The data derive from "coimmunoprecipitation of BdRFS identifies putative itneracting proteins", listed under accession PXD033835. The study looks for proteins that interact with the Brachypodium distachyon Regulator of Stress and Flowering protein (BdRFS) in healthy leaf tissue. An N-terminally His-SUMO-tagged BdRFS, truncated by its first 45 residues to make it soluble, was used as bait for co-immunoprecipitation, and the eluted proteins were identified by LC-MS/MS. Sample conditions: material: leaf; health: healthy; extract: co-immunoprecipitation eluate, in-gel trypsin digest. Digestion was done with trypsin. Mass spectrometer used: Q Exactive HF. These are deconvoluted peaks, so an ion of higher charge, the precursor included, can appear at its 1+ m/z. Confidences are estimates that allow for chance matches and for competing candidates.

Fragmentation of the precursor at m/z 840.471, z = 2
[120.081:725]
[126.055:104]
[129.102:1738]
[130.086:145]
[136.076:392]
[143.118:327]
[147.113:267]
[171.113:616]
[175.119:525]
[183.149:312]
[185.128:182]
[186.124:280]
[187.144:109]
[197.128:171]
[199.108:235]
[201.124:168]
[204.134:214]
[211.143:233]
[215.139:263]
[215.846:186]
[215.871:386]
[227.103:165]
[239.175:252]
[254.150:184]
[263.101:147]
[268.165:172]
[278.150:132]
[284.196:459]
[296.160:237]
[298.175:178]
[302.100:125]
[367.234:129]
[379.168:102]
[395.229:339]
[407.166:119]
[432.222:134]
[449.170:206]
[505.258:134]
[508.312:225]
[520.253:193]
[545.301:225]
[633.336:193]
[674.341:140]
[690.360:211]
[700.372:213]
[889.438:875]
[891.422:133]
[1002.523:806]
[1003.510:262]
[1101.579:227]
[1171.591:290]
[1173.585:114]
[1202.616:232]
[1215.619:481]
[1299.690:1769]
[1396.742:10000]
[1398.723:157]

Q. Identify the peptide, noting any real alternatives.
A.
1) GLLPPTVISQELQER | 0.99

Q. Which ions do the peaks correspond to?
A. 175.119 y1 | 432.222 y3 | 545.301 y4 | 674.341 y5 | 889.438 y7 | 1002.523 y8 | 1101.579 y9 | 1299.690 y11 | 1396.742 y12 | 171.113 b2 | 284.196 b3 | 690.360 y12-NH3²⁺ | 143.118 a2 | 183.149 internal-LP-CO | 199.108 internal-PT | 201.124 internal-TV | 211.143 internal-LP | 278.150 internal-PPT-H2O | 296.160 internal-PPT | 298.175 internal-PTV | 395.229 internal-PPTV | 508.312 internal-PPTVI

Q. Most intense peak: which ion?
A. The ion y12 accounts for m/z 1396.742: the last 12 residues (PPTVISQELQER), charge 1+.